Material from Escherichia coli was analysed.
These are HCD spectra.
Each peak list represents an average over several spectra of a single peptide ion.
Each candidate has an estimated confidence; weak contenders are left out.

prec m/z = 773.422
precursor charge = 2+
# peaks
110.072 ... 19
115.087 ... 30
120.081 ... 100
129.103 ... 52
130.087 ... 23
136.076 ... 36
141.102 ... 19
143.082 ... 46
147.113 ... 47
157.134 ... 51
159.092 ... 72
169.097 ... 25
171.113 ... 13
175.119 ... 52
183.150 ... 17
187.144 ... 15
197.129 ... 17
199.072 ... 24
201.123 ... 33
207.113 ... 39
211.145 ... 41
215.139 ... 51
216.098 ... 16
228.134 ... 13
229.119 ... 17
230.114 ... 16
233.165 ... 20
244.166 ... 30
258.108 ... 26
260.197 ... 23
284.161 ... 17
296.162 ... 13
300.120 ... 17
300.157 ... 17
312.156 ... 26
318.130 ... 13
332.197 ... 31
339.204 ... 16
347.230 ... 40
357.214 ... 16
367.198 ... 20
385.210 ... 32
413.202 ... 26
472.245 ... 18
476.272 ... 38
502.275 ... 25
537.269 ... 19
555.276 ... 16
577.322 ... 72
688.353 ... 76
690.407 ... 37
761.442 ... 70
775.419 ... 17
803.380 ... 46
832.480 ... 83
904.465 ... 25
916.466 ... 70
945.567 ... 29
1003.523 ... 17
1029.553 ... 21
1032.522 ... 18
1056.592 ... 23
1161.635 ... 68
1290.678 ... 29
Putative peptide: AALEST[+27.9949]LAAITESLK
Conf.: 0.60
Other contenders: AALES[+27.9949]TLAAITESLK (prob. 0.40)
Protein: DNA-binding protein HU-alpha (hupA, P0ACF0); Residues: 23-37
What each peak is for the leading candidate:
| m/z | ion |
|---|---|
| 115.087 | a2 |
| 129.103 | y1-H2O |
| 130.087 | y1-NH3 |
| 143.082 | b2 |
| 147.113 | y1 |
| 260.197 | y2 |
| 300.120 | internal-TES-H2O |
| 318.130 | internal-TES |
| 347.230 | y3 |
| 357.214 | a4 |
| 367.198 | b4-H2O |
| 385.210 | b4 |
| 472.245 | b5 |
| 476.272 | y4 |
| 577.322 | y5 |
| 690.407 | y6 |
| 761.442 | y7 |
| 832.480 | y8 |
| 945.567 | y9 |
| 1056.592 | y10-H2O |
| 1161.635 | y11 |
| 1290.678 | y12 |